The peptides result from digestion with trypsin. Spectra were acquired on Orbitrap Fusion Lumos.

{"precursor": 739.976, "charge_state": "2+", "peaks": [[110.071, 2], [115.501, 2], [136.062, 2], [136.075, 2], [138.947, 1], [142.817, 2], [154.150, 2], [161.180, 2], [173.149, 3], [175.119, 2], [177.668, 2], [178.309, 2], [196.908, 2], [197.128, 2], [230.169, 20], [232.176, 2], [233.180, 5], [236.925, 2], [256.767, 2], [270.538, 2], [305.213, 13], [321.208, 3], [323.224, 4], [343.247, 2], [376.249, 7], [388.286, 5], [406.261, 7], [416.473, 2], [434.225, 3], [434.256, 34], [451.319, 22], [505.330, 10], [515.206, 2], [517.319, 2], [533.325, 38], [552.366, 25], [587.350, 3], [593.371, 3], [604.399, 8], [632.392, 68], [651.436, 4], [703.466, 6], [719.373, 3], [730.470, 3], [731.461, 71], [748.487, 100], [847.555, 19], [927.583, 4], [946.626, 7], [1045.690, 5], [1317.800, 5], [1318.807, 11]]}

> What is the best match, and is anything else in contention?
[+304.2071]-EVVVPVTK[+304.2071]
Estimated confidence: 0.99
Not ruled out: none in contention

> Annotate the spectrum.
451.319: y1; 552.366: y2; 651.436: y3; 748.487: y4; 847.555: y5; 946.626: y6; 1045.690: y7; 434.256: b1; 533.325: b2; 632.392: b3; 731.461: b4; 927.583: b6; 730.470: y4-H2O; 406.261: a1; 505.330: a2; 604.399: a3; 703.466: a4; 197.128: int. VP; 305.213: cleaved tag

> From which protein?
Echinoderm microtubule-associated protein-like 1 (Eml1, Q05BC3), residues 120 to 127.